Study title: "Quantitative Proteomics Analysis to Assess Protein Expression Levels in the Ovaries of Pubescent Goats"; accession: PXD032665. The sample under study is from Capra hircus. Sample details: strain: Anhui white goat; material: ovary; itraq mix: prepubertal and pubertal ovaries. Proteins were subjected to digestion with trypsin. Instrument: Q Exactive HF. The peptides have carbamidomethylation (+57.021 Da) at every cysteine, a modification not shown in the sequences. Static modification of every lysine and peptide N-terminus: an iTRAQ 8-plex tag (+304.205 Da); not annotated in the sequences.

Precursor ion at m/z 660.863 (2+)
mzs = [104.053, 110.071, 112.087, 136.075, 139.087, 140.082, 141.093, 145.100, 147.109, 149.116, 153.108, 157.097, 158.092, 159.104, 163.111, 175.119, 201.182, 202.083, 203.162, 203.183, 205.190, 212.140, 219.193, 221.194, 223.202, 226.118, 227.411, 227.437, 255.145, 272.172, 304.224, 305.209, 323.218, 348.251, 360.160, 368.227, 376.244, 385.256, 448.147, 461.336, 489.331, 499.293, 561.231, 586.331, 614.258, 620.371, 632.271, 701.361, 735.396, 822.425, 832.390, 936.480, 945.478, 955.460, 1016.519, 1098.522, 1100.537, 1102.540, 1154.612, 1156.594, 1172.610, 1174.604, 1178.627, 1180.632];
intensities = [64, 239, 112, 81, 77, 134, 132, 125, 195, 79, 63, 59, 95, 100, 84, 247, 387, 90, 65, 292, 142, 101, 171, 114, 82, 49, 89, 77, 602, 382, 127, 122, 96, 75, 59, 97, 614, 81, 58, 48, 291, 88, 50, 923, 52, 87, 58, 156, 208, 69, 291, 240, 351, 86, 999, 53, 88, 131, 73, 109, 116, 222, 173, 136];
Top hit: ALMDSNLPR (firm)
Molecular formula: C49[13C]7H97N16[15N]O17S
Monoisotopic mass: 1319.7174 Da
Explained intensity: 50%
Backbone bonds with an ion: 8 of 8
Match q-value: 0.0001
Precursor neutral mass: 1319.711 Da
Peak assignments: y1 (175.12); y2 (272.17); y3 (385.26); y4 (499.29); y5 (586.33); y6 (701.36); y7 (832.39); y8 (945.48); b1 (376.24); b2 (489.33); b3 (620.37); b4 (735.40); b5 (822.43); b6 (936.48); y1-NH3 (158.09); y2-NH3 (255.15); y3-NH3 (368.23); a1 (348.25); a2 (461.34); int(SN) (202.08); int(LMD) (360.16); int(MDSN) (448.15); imm M (104.05); imm R-NH3 (112.09); cleaved tag (305.21)